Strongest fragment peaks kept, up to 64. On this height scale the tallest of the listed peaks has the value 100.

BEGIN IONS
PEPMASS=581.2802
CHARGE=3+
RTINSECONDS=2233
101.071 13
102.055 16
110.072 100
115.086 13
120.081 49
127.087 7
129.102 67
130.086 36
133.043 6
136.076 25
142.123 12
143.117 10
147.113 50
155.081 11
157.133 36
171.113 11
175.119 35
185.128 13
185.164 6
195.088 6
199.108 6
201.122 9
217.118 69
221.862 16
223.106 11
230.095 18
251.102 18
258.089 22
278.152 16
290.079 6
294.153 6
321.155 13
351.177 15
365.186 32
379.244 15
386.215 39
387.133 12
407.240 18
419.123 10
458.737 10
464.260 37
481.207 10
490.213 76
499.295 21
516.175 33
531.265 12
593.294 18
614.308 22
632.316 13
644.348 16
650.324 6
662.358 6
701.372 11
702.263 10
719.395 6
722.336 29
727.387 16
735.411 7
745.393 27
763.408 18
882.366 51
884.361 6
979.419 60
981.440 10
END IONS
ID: IGVHGPTTPC[Carbamidomethyl]EEVSMK (0.99)
Modified residues: carbamidomethylation on C10
Molecular formula: C73H120N20O25S2
Matched intensity: 63%
Cleavages seen: 11 of 15
From protein: Filamin-B (FLNB, O75369)
Protein's organism: Homo sapiens
Peak annotations:
147.113 → y1
278.152 → y2
365.186 → y3
593.294 → y5
722.336 → y6
882.366 → y7
979.419 → y8
490.213 → y8^2
171.113 → b2
407.240 → b4
464.260 → b5
662.358 → b7
763.408 → b8
129.102 → y1-H2O
130.086 → y1-NH3
481.207 → y8-H2O^2
644.348 → b7-H2O
745.393 → b8-H2O
143.117 → a2
379.244 → a4
735.411 → a8
127.087 → int(GP-CO)
155.081 → int(GP)
195.088 → int(HG)
199.108 → int(PT)
230.095 → int(PC[Carbamidomethyl]-CO)
258.089 → int(PC[Carbamidomethyl])
290.079 → int(C[Carbamidomethyl]E)
294.153 → int(GVH)
351.177 → int(GVHG)
387.133 → int(PC[Carbamidomethyl]E)
419.123 → int(C[Carbamidomethyl]EE)
516.175 → int(PC[Carbamidomethyl]EE)
102.055 → imm E
110.072 → imm H
133.043 → imm C(cam)

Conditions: Species sampled: Homo sapiens. Experimental condition: material: liver tissue; method: LC-MS/MS, Q Exactive HF. Fragmented using HCD.